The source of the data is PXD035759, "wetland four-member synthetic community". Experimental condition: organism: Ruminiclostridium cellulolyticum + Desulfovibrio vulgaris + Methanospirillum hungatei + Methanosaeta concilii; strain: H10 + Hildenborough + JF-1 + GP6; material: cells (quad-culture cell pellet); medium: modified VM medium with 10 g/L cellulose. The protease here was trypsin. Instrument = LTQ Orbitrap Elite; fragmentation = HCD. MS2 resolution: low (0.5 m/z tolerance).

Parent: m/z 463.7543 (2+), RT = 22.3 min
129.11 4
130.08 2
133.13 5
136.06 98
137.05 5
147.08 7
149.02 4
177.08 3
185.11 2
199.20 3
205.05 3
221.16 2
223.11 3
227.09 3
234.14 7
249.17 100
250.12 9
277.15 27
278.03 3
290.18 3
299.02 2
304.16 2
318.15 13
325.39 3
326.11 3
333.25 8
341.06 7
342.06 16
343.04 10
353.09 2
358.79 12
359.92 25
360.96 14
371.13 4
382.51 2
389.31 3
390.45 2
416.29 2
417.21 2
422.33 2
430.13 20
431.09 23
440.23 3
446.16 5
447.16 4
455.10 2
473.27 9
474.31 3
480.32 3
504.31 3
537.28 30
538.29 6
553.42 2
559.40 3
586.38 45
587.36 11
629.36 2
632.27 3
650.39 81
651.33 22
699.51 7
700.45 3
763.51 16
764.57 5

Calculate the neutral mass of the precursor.
With 1.00728 as the proton mass, (m/z − 1.00728) × 2 = 925.494 Da.

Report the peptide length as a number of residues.
8 residues long.

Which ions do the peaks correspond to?
  147.08 y1
  234.14 y2
  333.25 y3
  480.32 y4
  537.28 y5
  650.39 y6
  763.51 y7
  277.15 b2
  129.11 y1-H2O
  632.27 y6-H2O
  249.17 a2
  538.29 y5 M+1
  651.33 y6 M+1
  764.57 y7 M+1

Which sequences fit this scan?
YLLGM(+15.99)VSK, probability 99%

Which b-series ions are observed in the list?
b2.

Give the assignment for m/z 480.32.
At m/z 480.32: y4, corresponding to the last 4 residues (MVSK), charge 1+.

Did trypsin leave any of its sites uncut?
No.

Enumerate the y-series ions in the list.
y1, y2, y3, y4, y5, y6 and y7.